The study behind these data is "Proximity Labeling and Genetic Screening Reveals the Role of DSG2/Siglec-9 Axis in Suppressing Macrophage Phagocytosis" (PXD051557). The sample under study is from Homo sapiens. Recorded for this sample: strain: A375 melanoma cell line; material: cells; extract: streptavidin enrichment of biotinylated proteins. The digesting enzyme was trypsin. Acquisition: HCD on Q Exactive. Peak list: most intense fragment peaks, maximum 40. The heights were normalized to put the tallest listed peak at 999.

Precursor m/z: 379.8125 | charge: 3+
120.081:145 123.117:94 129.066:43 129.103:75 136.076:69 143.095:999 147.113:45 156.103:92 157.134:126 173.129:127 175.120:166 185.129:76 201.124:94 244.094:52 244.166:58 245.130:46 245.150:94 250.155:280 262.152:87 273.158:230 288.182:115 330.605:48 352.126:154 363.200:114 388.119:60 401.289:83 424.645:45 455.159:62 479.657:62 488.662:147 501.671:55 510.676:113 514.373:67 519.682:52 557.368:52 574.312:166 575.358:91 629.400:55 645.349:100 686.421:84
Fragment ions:
175.120 y1+
262.152 y2+
363.200 y3+
455.159 y7++
519.682 y8++
510.676 y8-H2O++
201.124 a2+
120.081 immonium F
Interpretation: VEFMDDTSR and a calcium ion in place of two protons (+37.947 Da), position not fixed by the fragments
Est. probability: 90%
Could also be: none
Protein match: Small ribosomal subunit protein eS28 (RPS28, P62857); Neutral mass: 1136.416 Da